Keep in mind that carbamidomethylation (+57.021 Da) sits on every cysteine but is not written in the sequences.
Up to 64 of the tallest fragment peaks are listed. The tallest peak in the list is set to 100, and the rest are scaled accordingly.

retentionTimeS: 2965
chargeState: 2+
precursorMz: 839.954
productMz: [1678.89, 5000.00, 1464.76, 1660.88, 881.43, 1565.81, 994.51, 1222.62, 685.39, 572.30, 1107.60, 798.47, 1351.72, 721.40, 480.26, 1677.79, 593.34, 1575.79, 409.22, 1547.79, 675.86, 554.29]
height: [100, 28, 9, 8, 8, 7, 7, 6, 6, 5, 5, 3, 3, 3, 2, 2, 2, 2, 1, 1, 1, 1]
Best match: ITNKDIICQIAYAR
Confidence: firm
PTMs: only the fixed ones
Calculated mass: 1677.8872 Da
Residues the ladder does not order: Y12-R14
Fragment ions: y3 409.22, y4 480.26, b5 572.30, y5 593.34, y11^2 675.86, b6 685.39, y6 721.40, b7 798.47, y7 881.43, y8 994.51, y9 1107.60, y10 1222.62, y12 1464.76, y13 1565.81, prec 1678.89

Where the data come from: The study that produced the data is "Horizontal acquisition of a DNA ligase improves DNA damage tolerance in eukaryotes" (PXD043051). Biological source: Adineta vaga. Conditions of this sample: material: whole animal soluble protein extract. Proteolysis was carried out with trypsin. Run on timsTOF Pro.